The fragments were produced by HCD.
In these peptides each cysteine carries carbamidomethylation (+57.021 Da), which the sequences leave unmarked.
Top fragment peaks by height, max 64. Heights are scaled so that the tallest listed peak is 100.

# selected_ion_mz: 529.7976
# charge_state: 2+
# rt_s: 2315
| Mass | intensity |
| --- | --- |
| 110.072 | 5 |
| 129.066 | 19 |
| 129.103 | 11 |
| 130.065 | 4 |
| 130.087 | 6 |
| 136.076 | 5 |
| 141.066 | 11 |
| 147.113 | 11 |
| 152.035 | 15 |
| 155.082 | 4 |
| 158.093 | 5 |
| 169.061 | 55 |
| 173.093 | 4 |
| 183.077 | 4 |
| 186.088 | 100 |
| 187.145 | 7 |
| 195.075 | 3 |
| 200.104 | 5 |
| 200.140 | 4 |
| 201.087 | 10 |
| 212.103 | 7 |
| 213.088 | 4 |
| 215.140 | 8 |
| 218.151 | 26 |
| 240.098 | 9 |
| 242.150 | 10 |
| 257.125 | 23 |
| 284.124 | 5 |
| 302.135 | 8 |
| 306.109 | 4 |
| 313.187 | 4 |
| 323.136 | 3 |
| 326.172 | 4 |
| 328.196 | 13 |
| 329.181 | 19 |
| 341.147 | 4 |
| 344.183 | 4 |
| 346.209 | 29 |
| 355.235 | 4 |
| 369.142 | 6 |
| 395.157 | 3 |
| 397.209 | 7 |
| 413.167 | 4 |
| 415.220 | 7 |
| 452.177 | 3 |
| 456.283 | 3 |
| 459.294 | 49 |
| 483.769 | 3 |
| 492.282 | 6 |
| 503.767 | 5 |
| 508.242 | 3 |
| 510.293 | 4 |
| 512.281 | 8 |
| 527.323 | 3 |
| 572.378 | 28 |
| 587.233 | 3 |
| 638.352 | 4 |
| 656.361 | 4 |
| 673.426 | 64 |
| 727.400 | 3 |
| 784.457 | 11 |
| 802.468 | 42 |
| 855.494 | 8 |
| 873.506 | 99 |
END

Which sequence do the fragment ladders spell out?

The precursor ion at m/z 529.7976 carries charge 2+, so its neutral mass is 1057.581 Da.

The y ions, taken from the C-terminus, build up from water plus a proton (19.018):
y1 147.113: +128.095 = K
y2 218.151: +71.038 = A
y3 346.209: +128.058 = Q
y4 459.294: +113.085 = L/I
y5 572.378: +113.084 = L/I
y6 673.426: +101.048 = T
y7 802.468: +129.042 = E
y8 873.506: +71.038 = A
Last y -> MH+ (whole peptide): 185.08 = a gap consistent with A + N, or G + Q

In the b series, reading runs from the N-terminus and begins at a proton (1.007):
b2 186.088: +185.081 = a gap consistent with A + N, or G + Q
b3 257.125: +71.037 = A

Partial sequence: <185.081>AETLLQAK. I and L are not distinguished.

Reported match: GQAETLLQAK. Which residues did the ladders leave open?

185.081 Da is GQ, whose residues add up to 185.080.
Calculated mass 1057.577 Da; observed 1057.581 Da.

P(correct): 99%
Fragment annotation: 147.113 -> y1, 218.151 -> y2, 346.209 -> y3, 459.294 -> y4, 572.378 -> y5, 673.426 -> y6, 802.468 -> y7, 873.506 -> y8, 186.088 -> b2, 257.125 -> b3, 129.103 -> y1-H2O, 130.087 -> y1-NH3, 200.140 -> y2-H2O, 329.181 -> y3-NH3, 784.457 -> y7-H2O, 855.494 -> y8-H2O, 492.282 -> y9-H2O^2+, 169.061 -> b2-NH3, 240.098 -> b3-NH3, 369.142 -> b4-NH3, 158.093 -> a2, 173.093 -> internal AE-CO, 183.077 -> internal AE-H2O, 187.145 -> internal TL-CO, 200.104 -> internal QA, 201.087 -> internal AE, 215.140 -> internal TL, 242.150 -> internal LQ, 284.124 -> internal AET-H2O, 302.135 -> internal AET, 313.187 -> internal LQA, 326.172 -> internal ETL-H2O, 344.183 -> internal ETL, 355.235 -> internal LLQ, 415.220 -> internal AETL, 456.283 -> internal TLLQ